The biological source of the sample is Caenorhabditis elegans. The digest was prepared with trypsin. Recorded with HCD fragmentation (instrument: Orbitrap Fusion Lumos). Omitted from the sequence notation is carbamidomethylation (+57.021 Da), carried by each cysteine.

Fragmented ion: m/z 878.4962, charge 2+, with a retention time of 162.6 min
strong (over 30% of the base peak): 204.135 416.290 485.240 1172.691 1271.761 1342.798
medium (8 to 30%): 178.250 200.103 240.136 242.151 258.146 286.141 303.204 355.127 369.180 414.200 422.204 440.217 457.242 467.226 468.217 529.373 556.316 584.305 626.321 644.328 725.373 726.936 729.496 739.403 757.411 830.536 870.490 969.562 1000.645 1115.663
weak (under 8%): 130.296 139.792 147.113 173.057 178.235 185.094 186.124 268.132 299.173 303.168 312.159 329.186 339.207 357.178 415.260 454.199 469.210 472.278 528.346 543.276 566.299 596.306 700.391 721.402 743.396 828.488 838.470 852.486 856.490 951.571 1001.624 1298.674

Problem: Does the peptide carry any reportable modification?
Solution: Yes, specifically deamidation on N1.

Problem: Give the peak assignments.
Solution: 147.11 is y1 +K, 204.14 is y2 +G, 303.20 is y3 +V, 416.29 is y4 +I, 529.37 is y5 +I, 729.50 is y7 +SL, 830.54 is y8 +T, 1000.65 is y10 +GL, 1115.66 is y11 +D, 1172.69 is y12 +G, 1271.76 is y13 +V, 1342.80 is y14 +A, 173.06 is b2 +N[+0.9840]G, 286.14 is b3 +I, 414.20 is b4 +Q, 485.24 is b5 +A, 584.31 is b6 +V, 186.12 is y2-H2O, 268.13 is b3-H2O, 467.23 is b5-H2O, 566.30 is b6-H2O, 258.15 is a3, 457.24 is a5, 200.10 is internal QA, 242.15 is internal IQ, 299.17 is internal GIQ

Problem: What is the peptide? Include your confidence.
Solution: N[+0.9840]GIQAVGDGLTSLIIVGK (prob. 98%)

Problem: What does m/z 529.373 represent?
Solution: m/z 529.373: y5, the last 5 residues (IIVGK), charge 1+.

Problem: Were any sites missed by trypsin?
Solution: There are none.